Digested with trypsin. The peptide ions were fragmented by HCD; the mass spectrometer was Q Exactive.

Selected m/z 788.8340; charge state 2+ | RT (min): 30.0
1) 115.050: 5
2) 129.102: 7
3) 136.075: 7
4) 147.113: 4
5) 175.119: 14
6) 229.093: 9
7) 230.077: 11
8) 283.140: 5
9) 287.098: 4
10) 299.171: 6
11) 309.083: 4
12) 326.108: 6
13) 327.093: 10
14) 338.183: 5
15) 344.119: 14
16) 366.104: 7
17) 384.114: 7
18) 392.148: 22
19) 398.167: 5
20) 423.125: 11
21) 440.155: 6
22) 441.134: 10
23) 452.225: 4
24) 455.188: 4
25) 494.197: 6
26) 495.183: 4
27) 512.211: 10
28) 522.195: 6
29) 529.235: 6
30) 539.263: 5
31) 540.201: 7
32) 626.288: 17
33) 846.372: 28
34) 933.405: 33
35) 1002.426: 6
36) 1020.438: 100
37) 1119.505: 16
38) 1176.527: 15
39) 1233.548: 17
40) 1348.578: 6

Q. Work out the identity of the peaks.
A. b2 at 115.050, imm Y at 136.075, y1 at 175.119, b3 at 229.093, internal ND at 230.077, internal GND at 287.098, b4-18 at 326.108, b4-17 at 327.093, y2 at 338.183, b4 at 344.119, b5-17 at 384.114, b6-18 at 440.155, b6-17 at 441.134, y3 at 452.225, b7-17 at 540.201, y5 at 626.288, y7 at 846.372, y8 at 933.405, y9-18 at 1002.426, y9 at 1020.438, y10 at 1119.505, y11 at 1176.527, y12 at 1233.548, y13 at 1348.578

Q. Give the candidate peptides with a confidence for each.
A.
  GGNDGGVSSGYSSNYR, firm, 99%